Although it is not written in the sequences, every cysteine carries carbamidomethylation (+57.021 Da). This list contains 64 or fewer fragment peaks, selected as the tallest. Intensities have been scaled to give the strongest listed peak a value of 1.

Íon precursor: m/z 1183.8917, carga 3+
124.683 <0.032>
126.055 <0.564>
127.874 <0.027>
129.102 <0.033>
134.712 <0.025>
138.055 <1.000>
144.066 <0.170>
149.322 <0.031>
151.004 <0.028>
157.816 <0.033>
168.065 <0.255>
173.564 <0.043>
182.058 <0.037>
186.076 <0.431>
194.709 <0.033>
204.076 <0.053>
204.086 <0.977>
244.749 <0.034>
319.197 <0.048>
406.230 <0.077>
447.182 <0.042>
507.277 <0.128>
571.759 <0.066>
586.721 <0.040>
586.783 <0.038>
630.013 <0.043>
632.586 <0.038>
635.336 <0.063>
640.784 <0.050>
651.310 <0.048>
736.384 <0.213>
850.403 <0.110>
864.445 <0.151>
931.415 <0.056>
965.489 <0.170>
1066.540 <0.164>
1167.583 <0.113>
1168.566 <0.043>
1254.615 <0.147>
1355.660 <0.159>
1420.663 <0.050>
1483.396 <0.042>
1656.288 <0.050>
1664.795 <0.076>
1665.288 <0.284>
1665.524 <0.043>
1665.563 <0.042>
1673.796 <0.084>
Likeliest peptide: unidentified
Neutral mass: 3548.653 Da

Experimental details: Protease used: trypsin. Tandem mass spectra were obtained on Orbitrap Fusion.